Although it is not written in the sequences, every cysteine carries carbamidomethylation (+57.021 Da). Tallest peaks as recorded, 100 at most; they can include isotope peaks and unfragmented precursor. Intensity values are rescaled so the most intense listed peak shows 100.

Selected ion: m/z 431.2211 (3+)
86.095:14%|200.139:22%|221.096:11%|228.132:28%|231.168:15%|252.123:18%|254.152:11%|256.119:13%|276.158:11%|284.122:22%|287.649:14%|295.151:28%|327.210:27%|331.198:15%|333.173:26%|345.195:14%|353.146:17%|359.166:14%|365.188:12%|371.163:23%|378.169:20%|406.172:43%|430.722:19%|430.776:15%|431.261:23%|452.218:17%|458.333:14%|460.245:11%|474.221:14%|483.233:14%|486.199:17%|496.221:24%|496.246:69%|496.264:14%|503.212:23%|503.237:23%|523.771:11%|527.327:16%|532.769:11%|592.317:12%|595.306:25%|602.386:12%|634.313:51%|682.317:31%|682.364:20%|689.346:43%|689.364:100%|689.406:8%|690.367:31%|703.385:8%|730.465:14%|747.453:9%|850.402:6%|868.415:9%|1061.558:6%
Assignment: NLVPGESVYGEK
Conf.: 99%
Modifications: none
Calculated mass: 1290.6456 Da
Precursor error: -3.2 ppm
Explained intensity: 27%
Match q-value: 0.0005
Protein's organism: Homo sapiens
Residues the ladder does not order: N1-L2, G5-S7, E11-K12
Annotated peaks:
y2+: 276.158
y3+: 333.173
y4+: 496.246
y5+: 595.306
y8+: 868.415
y9++: 483.233
y10++: 532.769
b2+: 228.132
b3+: 327.210
y8-H2O+: 850.402
y9-H2O++: 474.221
y10-H2O++: 523.771
b6-H2O+: 592.317
a2+: 200.139
int(VPG): 254.152
L/I immonium: 86.095

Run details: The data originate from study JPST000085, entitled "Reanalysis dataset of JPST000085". Source organism: Homo sapiens. Deep single-shot proteome profiling of a human induced pluripotent stem cell line using a two-meter monolithic silica C18 capillary column without prefractionation. There are no experimental groups; runs appear to be repeated analyses of three samples. Conditions of this sample: strain: 585A1 induced pluripotent stem cell line; material: cells. Peptides were produced with trypsin as the protease. Mass spectrometer: TripleTOF 5600.